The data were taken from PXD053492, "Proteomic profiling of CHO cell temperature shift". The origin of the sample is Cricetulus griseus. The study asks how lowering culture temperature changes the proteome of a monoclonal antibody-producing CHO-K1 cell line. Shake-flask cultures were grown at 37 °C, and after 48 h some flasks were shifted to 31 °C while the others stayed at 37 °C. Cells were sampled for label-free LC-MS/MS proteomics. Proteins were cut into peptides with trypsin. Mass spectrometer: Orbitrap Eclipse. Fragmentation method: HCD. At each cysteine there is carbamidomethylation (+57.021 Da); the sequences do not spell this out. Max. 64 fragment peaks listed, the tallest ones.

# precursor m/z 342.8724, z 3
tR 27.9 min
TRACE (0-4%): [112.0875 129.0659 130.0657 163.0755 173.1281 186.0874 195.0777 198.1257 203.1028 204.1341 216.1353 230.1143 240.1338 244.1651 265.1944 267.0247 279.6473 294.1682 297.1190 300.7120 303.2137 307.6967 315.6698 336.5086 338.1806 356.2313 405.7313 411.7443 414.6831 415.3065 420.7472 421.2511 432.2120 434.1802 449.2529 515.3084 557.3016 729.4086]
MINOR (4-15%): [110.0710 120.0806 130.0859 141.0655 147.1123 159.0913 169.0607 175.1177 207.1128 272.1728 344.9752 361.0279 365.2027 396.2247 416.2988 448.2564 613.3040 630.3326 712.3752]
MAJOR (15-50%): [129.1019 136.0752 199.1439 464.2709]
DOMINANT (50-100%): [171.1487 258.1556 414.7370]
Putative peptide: VVVVDSRPR [0.99]
Molecular formula: C44H79N15O13 | Calculated monoisotopic mass: 1025.5982 Da | Bonds covered: 7 of 8 | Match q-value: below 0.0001 | Protein match: Translation initiation factor eIF2B subunit delta (Eif2b4, A0A8C2MHI5) | Location: 380-388 | Measured neutral mass: 1025.595 Da | Order not fixed by the main ion series: S6-R7
Matched peaks: 414.7370 y7 2+ | 258.1556 y4 2+ | 171.1487 a2 | 464.2709 y8 2+ | 199.1439 b2 | 365.2027 y6 2+ | 613.3040 y5-NH3 | 175.1177 y1 | 630.3326 y5 | 712.3752 y6-NH3 | 272.1728 y2 | 729.4086 y6 | 315.6698 y5 2+ | 515.3084 y4 | 112.0875 immonium R-NH3 | 405.7313 y7-H2O 2+